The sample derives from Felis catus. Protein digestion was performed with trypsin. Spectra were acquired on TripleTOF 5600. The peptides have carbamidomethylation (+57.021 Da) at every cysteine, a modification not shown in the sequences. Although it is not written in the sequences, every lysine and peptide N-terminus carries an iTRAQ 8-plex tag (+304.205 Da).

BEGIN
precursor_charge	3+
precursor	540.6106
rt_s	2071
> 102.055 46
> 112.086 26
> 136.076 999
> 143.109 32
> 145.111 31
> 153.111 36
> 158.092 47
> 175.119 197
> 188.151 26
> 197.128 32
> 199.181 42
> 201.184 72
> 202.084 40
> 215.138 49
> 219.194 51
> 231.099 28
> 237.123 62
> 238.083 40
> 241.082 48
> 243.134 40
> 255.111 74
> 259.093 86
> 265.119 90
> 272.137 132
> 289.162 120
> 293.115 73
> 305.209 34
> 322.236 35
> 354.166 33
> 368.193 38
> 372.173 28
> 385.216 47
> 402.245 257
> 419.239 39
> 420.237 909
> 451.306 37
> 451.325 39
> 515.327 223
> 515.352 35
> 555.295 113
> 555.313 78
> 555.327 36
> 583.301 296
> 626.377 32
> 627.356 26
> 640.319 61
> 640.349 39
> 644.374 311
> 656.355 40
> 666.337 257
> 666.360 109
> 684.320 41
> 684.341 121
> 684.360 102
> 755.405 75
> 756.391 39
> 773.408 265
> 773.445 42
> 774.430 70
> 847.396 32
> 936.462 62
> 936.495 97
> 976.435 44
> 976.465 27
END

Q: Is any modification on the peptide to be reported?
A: Modifications to report: none.

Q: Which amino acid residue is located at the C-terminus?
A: Arginine, written R.

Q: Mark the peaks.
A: 175.119 [y1 +R], 289.162 [y2 +N], 402.245 [y3 +L], 515.327 [y4 +L], 644.374 [y5 +E], 773.408 [y6 +E], 936.462 [y7 +Y], 420.237 [b1 +D], 583.301 [b2 +Y], 684.341 [b3 +T], 976.465 [b5 +YE], 158.092 [y1-NH3], 272.137 [y2-NH3], 385.216 [y3-NH3], 627.356 [y5-NH3], 755.405 [y6-H2O], 756.391 [y6-NH3], 666.337 [b3-H2O], 555.313 [a2], 656.355 [a3], 215.138 [int. EL-CO], 231.099 [int. EE-CO], 237.123 [int. YT-CO], 241.082 [int. EE-H2O], 243.134 [int. EL], 259.093 [int. EE], 265.119 [int. YT], 293.115 [int. YE], 354.166 [int. EEL-H2O], 372.173 [int. EEL], 102.055 [immonium E], 112.086 [immonium R-NH3], 136.076 [immonium Y], 305.209 [intact tag]

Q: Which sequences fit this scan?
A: DYTYEELLNR [near certain, 99%]

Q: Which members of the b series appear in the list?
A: b1, b2, b3 and b5.

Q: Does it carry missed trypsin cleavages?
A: There are none.

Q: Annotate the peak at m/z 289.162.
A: m/z 289.162 is identified as y2, representing the last 2 residues (NR), charge 1+.

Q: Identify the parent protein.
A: Eukaryotic translation initiation factor 2 subunit 2 (EIF2S2, A0ABI8A9Q1), residues 254 to 263.